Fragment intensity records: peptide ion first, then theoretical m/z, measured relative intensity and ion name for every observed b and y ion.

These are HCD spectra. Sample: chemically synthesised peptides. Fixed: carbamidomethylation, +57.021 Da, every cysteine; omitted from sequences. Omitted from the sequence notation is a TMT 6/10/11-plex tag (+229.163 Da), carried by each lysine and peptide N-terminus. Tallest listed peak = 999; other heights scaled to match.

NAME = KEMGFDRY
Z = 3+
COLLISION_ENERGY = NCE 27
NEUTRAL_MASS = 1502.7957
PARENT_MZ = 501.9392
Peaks
    182.081=250 y1
    294.218=150 b1++
    338.182=809 y2
    358.739=420 b2++
    424.259=150 b3++
    452.770=130 b4++
    526.304=190 b5++
    583.818=999 b6++
    657.299=60 y5
    788.340=70 y6
    917.382=20 y7

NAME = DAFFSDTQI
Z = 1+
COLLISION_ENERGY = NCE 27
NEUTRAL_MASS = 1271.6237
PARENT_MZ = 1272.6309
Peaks
    345.197=200 b1
    416.234=230 b2
    563.303=440 b3
    710.371=500 b4
    797.403=260 b5
    912.430=999 b6
    1013.478=300 b7
    1141.536=460 b8

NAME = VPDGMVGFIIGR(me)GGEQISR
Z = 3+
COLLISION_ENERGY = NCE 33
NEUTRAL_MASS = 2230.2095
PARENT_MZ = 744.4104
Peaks
    175.119=80 y1
    329.239=579 b1
    503.294=50 y4
    541.318=140 b3
    702.391=30 y13++
    729.380=80 b5
    743.426=40 b12++
    746.379=80 y7
    845.956=290 y16++
    864.969=90 b15++
    885.470=80 b7
    928.998=50 b16++
    951.996=999 y18++
    985.540=40 b17++
    1029.056=90 b18++
    1032.539=50 b8
    1145.623=30 b9

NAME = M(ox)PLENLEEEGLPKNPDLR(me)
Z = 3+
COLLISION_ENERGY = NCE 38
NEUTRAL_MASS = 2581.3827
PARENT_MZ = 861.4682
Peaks
    189.135=140 y1
    302.219=999 y2
    377.206=140 b1
    514.298=60 y4
    541.830=130 y7++
    587.342=20 b3
    598.372=20 y8++
    626.882=80 y9++
    628.341=30 y5
    691.404=30 y10++
    716.385=30 b4
    755.925=30 y11++
    820.446=20 y12++
    830.428=50 b5
    876.988=10 y13++
    934.010=20 y14++
    943.512=20 b6
    998.531=20 y15++
    1072.555=20 b7
    1082.652=140 y7
    1103.599=100 y17++
    1141.093=30 b16++
    1252.757=30 y9
    1381.800=20 y10
    1387.661=20 b10
    1510.843=20 y11
    1639.885=10 y12

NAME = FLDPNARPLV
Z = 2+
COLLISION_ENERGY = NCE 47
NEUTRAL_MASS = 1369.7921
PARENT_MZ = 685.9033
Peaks
    231.170=150 y2
    328.223=190 y3
    377.239=549 b1
    484.324=40 y4
    490.323=220 b2
    522.295=10 b7++
    555.361=50 y5
    605.350=999 b3
    669.404=20 y6
    702.402=40 b4
    766.457=719 y7
    816.445=80 b5
    887.482=30 b6

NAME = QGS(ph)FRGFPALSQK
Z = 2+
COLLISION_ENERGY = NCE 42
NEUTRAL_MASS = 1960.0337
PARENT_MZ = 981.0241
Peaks
    358.229=669 b1
    376.276=999 y1
    415.250=340 b2
    504.334=410 y2
    591.366=689 y3
    690.404=160 y10++
    704.450=260 y4
    775.488=70 y5
    872.540=649 y6
    1076.630=190 y8

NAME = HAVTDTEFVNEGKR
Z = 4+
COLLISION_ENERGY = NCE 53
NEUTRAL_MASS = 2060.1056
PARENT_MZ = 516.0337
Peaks
    175.119=150 y1
    184.118=250 b1++
    219.637=70 b2++
    269.171=20 b3++
    295.203=70 y3++
    359.724=10 y4++
    367.229=999 b1
    377.208=10 b5++
    416.746=30 y5++
    438.266=460 b2
    466.280=30 y6++
    537.335=50 b3
    539.814=30 y7++
    589.398=10 y3
    753.409=10 b5
    832.484=10 y5

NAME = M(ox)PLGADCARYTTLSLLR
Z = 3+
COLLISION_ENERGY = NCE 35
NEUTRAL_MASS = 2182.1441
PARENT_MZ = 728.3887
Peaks
    175.119=799 y1
    288.203=60 y2
    301.205=20 y5++
    377.206=260 b1
    401.287=40 y3
    488.319=90 y4
    561.835=20 y9++
    587.342=50 b3
    597.354=30 y10++
    601.403=100 y5
    609.302=20 b9++
    644.364=50 b4
    677.369=999 y11++
    702.451=120 y6
    715.401=40 b5
    734.882=40 y12++
    791.881=20 b12++
    798.912=110 y14++
    803.499=240 y7
    830.428=110 b6
    855.454=80 y15++
    891.939=90 b14++
    903.980=999 y16++
    948.481=70 b15++
    966.562=330 y8
    1005.023=50 b16++
    1193.700=40 y10

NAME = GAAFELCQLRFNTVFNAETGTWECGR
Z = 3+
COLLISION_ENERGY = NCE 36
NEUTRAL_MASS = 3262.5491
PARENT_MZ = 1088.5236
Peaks
    120.081=190 imm(F)
    175.119=999 y1
    232.140=130 y2
    287.192=260 b1
    358.229=400 b2
    392.171=669 y3
    429.266=420 b3
    521.214=70 y4
    576.334=310 b4
    688.371=430 b10++
    705.377=869 b5
    707.293=150 y5
    761.906=90 b11++
    808.341=80 y6
    818.461=649 b6
    818.927=250 b12++
    865.362=260 y7
    869.451=350 b13++
    918.985=440 b14++
    966.410=739 y8
    978.492=390 b7
    992.519=460 b15++
    1022.968=90 y17++
    1049.541=659 b16++
    1079.510=190 y18++
    1085.059=370 b17++
    1095.452=250 y9
    1106.550=380 b8
    1149.581=689 b18++
    1166.490=320 y10
    1200.104=150 b19++
    1219.634=290 b9
    1223.555=140 y20++
    1228.615=190 b20++
    1279.139=220 b21++
    1280.097=460 y21++
    1418.152=190 y23++
    1427.601=500 y12
    1436.700=160 b23++
    1489.190=130 y25++
    1526.669=180 y13
    1545.226=300 b25++
    1627.717=120 y14
    1741.760=140 y15
    1888.828=60 y16